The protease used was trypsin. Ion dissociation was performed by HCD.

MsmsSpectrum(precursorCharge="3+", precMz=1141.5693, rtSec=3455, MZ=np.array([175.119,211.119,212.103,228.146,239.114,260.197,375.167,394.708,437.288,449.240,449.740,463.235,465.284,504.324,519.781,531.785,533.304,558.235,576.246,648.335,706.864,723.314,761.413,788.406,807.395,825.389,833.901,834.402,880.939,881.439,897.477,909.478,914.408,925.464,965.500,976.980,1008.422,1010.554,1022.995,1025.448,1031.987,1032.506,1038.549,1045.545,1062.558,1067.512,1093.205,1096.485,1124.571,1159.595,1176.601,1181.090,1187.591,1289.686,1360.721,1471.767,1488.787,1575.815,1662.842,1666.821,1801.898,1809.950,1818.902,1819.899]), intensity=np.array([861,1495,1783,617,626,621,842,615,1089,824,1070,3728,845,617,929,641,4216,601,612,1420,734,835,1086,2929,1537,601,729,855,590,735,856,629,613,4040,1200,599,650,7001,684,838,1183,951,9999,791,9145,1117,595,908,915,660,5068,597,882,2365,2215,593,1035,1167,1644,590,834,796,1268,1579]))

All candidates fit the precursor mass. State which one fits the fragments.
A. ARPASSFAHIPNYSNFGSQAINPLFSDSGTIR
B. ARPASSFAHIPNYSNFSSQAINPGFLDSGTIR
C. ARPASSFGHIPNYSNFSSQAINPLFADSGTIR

Candidate B. For the b and y ions, the match counts are 14 for A, 25 for B and 4 for C.

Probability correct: 0.99
Explained peaks: 175.119 is y1, 211.119 is b2-17, 212.103 is int(PN), 228.146 is b2, 375.167 is int(PNY), 394.708 is b8(2+), 463.235 is b9(2+), 519.781 is b10(2+), 531.785 is y10(2+), 533.304 is y5, 576.246 is int(PNYSN), 648.335 is y6, 706.864 is b13(2+), 723.314 is int(PNYSNF), 761.413 is y7, 788.406 is b8, 807.395 is b15(2+), 880.939 is b16(2+), 881.439 is b16(2+) 13C, 925.464 is b9, 965.500 is y9, 1010.554 is a10, 1022.995 is b19-18(2+), 1031.987 is b19(2+), 1038.549 is b10, 1045.545 is y10-17, 1062.558 is y10, 1067.512 is b20(2+), 1176.601 is y11, 1289.686 is y12, 1360.721 is y13, 1471.767 is y14-17, 1488.787 is y14, 1575.815 is y15, 1662.842 is y16